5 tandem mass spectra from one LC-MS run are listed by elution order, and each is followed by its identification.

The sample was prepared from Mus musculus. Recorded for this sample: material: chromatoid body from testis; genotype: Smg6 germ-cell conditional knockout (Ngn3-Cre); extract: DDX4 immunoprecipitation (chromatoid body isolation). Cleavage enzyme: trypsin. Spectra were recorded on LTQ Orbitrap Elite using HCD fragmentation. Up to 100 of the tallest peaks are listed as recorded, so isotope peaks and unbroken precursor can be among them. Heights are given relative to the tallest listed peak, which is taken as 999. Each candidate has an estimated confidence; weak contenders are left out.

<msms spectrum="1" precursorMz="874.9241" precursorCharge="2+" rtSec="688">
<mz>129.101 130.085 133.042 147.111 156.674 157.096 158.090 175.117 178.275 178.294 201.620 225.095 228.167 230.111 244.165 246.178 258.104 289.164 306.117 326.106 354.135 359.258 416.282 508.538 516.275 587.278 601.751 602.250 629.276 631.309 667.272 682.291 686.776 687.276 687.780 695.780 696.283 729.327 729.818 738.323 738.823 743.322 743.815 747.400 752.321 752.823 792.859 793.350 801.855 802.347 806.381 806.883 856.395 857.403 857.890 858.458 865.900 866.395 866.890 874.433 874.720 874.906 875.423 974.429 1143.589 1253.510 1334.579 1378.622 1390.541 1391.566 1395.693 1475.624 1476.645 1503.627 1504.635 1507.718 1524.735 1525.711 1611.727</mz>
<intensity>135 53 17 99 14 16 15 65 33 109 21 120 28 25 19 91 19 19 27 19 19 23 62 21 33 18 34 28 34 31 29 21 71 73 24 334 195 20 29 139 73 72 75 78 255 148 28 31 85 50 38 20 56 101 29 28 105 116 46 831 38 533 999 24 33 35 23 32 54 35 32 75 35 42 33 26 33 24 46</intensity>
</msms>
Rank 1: HSETFTRDNNMGLVK (0.99)
Mass error: +1.4 ppm; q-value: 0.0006; Precursor neutral mass: 1747.834 Da
What each peak is:
- 129.101: y1-H2O
- 130.085: y1-NH3
- 147.111: y1
- 225.095: b2
- 228.167: y2-H2O
- 246.178: y2
- 354.135: b3
- 359.258: y3
- 416.282: y4
- 601.751: b10(2+)
- 602.250: b10(2+)+i
- 667.272: b11(2+)
- 686.776: b12-H2O(2+)
- 687.276: b12-NH3(2+)
- 687.780: b12-NH3(2+)+i
- 695.780: b12(2+)
- 696.283: b12(2+)+i
- 743.322: b13-H2O(2+)
- 743.815: b13-NH3(2+)
- 752.321: b13(2+)
- 752.823: b13(2+)+i
- 792.859: b14-H2O(2+)
- 793.350: b14-NH3(2+)
- 801.855: b14(2+)
- 806.381: y14(2+)
- 806.883: y14(2+)+i
- 865.900: precursor-H2O(2+)
- 866.395: precursor-H2O(2+)+i
- 866.890: precursor-H2O(2+)+2i
- 874.906: precursor(2+)
- 974.429: b8
- 1390.541: b12
- 1395.693: y12
- 1503.627: b13
- 1504.635: b13+i
- 1507.718: y13-NH3
- 1524.735: y13
- 1611.727: y14

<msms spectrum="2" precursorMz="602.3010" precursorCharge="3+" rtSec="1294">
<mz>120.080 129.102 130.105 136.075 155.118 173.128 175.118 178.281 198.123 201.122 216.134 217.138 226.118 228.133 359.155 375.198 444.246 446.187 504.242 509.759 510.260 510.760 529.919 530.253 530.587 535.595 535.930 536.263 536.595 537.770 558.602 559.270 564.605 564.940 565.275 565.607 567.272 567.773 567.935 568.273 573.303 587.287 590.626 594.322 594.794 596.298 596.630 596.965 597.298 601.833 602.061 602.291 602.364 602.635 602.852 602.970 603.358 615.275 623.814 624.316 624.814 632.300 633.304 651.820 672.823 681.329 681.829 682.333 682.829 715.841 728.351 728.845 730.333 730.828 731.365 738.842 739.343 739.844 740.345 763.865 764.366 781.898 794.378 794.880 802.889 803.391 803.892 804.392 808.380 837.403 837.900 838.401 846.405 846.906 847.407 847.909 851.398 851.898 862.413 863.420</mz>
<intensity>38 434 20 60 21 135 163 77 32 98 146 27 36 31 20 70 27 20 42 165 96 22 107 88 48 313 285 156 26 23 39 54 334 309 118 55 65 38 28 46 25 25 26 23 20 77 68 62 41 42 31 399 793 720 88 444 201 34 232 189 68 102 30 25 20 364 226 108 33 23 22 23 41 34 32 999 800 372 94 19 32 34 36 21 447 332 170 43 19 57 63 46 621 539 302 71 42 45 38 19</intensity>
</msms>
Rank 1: LSKDDIDRMVQEAER (0.99)
Mass error: +1.5 ppm; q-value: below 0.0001; Precursor neutral mass: 1803.881 Da
What each peak is:
- 173.128: a2
- 175.118: y1
- 198.123: internal SK-H2O
- 201.122: b2
- 216.134: internal SK
- 217.138: internal SK+i
- 228.133: internal VQ
- 359.155: internal KDD
- 375.198: y3
- 444.246: b4
- 446.187: internal SKDD
- 504.242: y4
- 509.759: y8(2+)
- 510.260: y8(2+)+i
- 510.760: y8(2+)+2i
- 535.595: y13(3+)
- 535.930: y13(3+)+i
- 536.263: y13(3+)+2i
- 536.595: y13(3+)+3i
- 537.770: b9(2+)
- 559.270: b5
- 564.605: y14(3+)
- 564.940: y14(3+)+i
- 565.275: y14(3+)+2i
- 565.607: y14(3+)+3i
- 567.272: y9(2+)
- 567.773: y9(2+)+i
- 568.273: y9(2+)+2i
- 596.298: precursor-H2O(3+)
- 596.630: precursor-H2O(3+)+i
- 596.965: precursor-H2O(3+)+2i
- 597.298: precursor-H2O(3+)+3i
- 615.275: y5-NH3
- 623.814: y10(2+)
- 624.316: y10(2+)+i
- 624.814: y10(2+)+2i
- 632.300: y5
- 633.304: y5+i
- 672.823: y11-NH3(2+)
- 681.329: y11(2+)
- 681.829: y11(2+)+i
- 682.333: y11(2+)+2i
- 682.829: y11(2+)+3i
- 715.841: b12(2+)
- 730.333: y12-NH3(2+)
- 730.828: y12-NH3(2+)+i
- 731.365: y6
- 738.842: y12(2+)
- 739.343: y12(2+)+i
- 739.844: y12(2+)+2i
- 740.345: y12(2+)+3i
- 794.378: y13-NH3(2+)
- 794.880: y13-NH3(2+)+i
- 802.889: y13(2+)
- 803.391: y13(2+)+i
- 803.892: y13(2+)+2i
- 804.392: y13(2+)+3i
- 837.403: y14-H2O(2+)
- 837.900: y14-H2O(2+)+i
- 838.401: y14-H2O(2+)+2i
- 846.405: y14(2+)
- 846.906: y14(2+)+i
- 847.407: y14(2+)+2i
- 847.909: y14(2+)+3i
- 862.413: y7
- 863.420: y7+i

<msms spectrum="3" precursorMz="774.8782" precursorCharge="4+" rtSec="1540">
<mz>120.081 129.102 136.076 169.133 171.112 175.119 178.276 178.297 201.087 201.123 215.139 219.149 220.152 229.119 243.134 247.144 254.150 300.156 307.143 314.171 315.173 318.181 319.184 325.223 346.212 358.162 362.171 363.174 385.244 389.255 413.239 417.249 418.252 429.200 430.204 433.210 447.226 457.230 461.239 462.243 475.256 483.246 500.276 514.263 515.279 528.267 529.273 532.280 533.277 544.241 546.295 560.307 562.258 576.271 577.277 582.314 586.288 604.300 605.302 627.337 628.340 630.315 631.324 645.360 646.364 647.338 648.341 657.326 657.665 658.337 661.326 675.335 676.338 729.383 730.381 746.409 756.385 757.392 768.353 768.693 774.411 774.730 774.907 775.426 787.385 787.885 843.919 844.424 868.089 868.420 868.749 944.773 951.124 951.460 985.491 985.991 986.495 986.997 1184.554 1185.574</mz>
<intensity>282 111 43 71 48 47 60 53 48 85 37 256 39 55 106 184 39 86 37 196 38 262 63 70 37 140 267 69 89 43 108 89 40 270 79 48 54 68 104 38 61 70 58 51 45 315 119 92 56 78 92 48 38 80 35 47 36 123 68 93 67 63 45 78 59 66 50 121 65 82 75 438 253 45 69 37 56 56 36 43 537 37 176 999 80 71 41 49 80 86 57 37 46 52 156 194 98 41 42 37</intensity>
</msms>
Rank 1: FVFTPHMEAEC(cam)LSESTALQKELQLC(cam)K (0.90)
Mass error: +2.3 ppm; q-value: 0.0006; Precursor neutral mass: 3095.484 Da
What each peak is:
- 120.081: Imm-F
- 129.102: y1-H2O
- 219.149: a2
- 220.152: a2+i
- 247.144: b2
- 307.143: y2
- 515.279: y8-NH3(2+)
- 729.383: b6
- 868.089: y22(3+)
- 868.420: y22(3+)+i
- 868.749: y22(3+)+2i
- 1184.554: y20(2+)

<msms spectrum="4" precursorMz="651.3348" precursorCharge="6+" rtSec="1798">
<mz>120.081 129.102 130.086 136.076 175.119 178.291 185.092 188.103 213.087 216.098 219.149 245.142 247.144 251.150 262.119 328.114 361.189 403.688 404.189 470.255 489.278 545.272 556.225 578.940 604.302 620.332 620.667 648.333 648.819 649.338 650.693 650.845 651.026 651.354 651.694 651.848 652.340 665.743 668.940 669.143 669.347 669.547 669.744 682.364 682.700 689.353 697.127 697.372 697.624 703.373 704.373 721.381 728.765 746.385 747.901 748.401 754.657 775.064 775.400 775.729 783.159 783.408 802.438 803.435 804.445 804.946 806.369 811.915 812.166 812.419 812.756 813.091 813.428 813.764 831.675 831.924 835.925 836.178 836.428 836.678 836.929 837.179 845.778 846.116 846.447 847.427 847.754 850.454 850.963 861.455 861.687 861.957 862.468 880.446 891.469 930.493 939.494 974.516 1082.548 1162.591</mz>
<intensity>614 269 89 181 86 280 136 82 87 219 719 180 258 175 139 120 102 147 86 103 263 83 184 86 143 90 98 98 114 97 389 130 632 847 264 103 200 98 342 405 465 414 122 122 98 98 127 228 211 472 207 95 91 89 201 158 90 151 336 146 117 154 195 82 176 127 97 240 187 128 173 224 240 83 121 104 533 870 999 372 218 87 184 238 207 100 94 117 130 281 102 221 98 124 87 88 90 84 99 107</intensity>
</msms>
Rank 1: VFNTTPDDLDLHVIYDVSHNIAKVEQHVVDGKER (0.99)
Mass error: +1.3 ppm; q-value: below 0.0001; Precursor neutral mass: 3901.965 Da
What each peak is:
- 120.081: Imm-F
- 136.076: Imm-Y
- 175.119: y1
- 219.149: a2
- 245.142: y4(2+)
- 247.144: b2
- 328.114: internal PDD
- 361.189: b3
- 470.255: y8(2+)
- 489.278: y4
- 545.272: b5-H2O
- 556.225: internal PDDLD
- 604.302: y5
- 620.332: y16(3+)
- 620.667: y16(3+)+i
- 648.333: y11(2+)
- 682.364: y18(3+)
- 682.700: y18(3+)+i
- 703.373: y6
- 704.373: y6+i
- 747.901: y13(2+)
- 748.401: y13(2+)+i
- 775.064: y20(3+)
- 775.400: y20(3+)+i
- 775.729: y20(3+)+2i
- 802.438: y7
- 803.435: y7+i
- 804.445: y14(2+)
- 804.946: y14(2+)+i
- 845.778: y22(3+)
- 846.116: y22(3+)+i
- 846.447: y22(3+)+2i
- 861.455: y15(2+)
- 861.957: y15(2+)+i
- 891.469: y23(3+)
- 939.494: y8

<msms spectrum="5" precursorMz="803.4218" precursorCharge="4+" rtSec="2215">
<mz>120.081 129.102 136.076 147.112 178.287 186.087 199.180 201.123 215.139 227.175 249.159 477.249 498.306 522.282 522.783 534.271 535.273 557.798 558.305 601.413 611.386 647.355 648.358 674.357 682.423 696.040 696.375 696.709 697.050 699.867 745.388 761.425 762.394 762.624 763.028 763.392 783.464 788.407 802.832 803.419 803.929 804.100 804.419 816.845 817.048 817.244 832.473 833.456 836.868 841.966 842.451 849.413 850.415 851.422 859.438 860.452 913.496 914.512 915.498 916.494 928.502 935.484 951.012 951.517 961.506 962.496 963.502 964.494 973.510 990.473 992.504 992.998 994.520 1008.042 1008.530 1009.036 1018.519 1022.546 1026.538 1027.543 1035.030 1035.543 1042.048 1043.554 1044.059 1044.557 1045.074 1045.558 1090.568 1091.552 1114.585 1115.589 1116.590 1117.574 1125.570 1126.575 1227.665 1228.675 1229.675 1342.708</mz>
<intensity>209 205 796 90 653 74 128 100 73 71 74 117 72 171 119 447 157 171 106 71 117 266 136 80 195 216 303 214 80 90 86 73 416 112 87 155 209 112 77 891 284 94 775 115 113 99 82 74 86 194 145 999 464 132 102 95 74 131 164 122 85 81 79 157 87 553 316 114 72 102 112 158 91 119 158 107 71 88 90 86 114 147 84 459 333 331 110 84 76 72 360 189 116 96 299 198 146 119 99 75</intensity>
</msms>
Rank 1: DRLLLATMEALNGGKVFANAYLSDLGGC(cam)IK (0.99)
Mass error: +0.1 ppm; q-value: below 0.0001; Precursor neutral mass: 3209.658 Da
What each peak is:
- 120.081: Imm-F
- 129.102: y1-H2O
- 136.076: Imm-Y
- 147.112: y1
- 186.087: internal AN
- 199.180: internal LL-CO
- 201.123: internal LS
- 227.175: internal LL
- 477.249: y4
- 498.306: b4
- 522.282: b9(2+)
- 522.783: b9(2+)+i
- 534.271: y5
- 535.273: y5+i
- 557.798: b10(2+)
- 558.305: b10(2+)+i
- 611.386: b5
- 647.355: y6
- 648.358: y6+i
- 682.423: b6
- 696.040: b20(3+)
- 696.375: b20(3+)+i
- 696.709: b20(3+)+2i
- 697.050: b20(3+)+3i
- 699.867: b13(2+)
- 783.464: b7
- 803.419: precursor(4+)
- 833.456: b16-NH3(2+)
- 841.966: b16(2+)
- 849.413: y8
- 850.415: y8+i
- 851.422: y8+2i
- 914.512: b8
- 915.498: b17(2+)
- 935.484: y18(2+)
- 951.012: b18(2+)
- 951.517: b18(2+)+i
- 962.496: y9
- 963.502: y9+i
- 992.504: y19(2+)
- 992.998: y19(2+)+i
- 1008.042: b19(2+)
- 1026.538: b9-NH3
- 1027.543: b9-NH3+i
- 1035.030: b20-NH3(2+)
- 1043.554: b9
- 1044.557: b9+i
- 1045.558: b9+2i
- 1114.585: b10
- 1115.589: b10+i
- 1116.590: b10+2i
- 1125.570: y10
- 1126.575: y10+i
- 1227.665: b11
- 1228.675: b11+i
- 1229.675: b11+2i